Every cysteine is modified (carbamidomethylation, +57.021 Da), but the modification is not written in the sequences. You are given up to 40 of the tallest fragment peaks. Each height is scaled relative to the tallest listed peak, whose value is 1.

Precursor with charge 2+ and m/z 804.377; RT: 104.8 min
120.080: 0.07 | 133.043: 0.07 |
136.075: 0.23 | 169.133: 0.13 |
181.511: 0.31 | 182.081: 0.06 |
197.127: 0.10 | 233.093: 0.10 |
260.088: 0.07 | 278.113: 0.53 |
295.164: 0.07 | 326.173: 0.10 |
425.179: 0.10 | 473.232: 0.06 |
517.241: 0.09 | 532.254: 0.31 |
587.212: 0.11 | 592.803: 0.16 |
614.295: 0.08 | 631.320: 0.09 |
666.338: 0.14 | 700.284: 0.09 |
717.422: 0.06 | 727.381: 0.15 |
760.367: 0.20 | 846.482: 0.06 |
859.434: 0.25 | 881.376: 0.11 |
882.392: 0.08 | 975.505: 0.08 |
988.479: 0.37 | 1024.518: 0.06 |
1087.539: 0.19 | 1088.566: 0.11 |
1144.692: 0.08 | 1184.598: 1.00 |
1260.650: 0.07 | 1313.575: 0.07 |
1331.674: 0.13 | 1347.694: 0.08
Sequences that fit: {"IVSGCPLPEACELY": 0.90}
Mods: only the fixed ones
Monoisotopic mass: 1606.7371 Da
Cleavages seen: 6 of 13
Species: Homo sapiens
Order not shown by the fragments: I1-C5, P8-A10, C11-E12
Fragment annotation:
C(cam) immonium: 133.043
Y immonium: 136.075
y1: 182.081
y2: 295.164
b5: 517.241
b6: 614.295
b7: 727.381
y7: 881.376
b10: 1024.518
b12: 1313.575

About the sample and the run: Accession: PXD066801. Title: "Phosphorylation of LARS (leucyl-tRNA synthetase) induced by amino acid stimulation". Biological source: Homo sapiens. Recorded for this sample: strain: HEK293T; material: cells; genotype: overexpression of FLAG-tagged LARS; extract: anti-FLAG affinity purification, in-gel digest of LARS band. The proteins underwent trypsin digestion. The instrument used was Orbitrap Eclipse.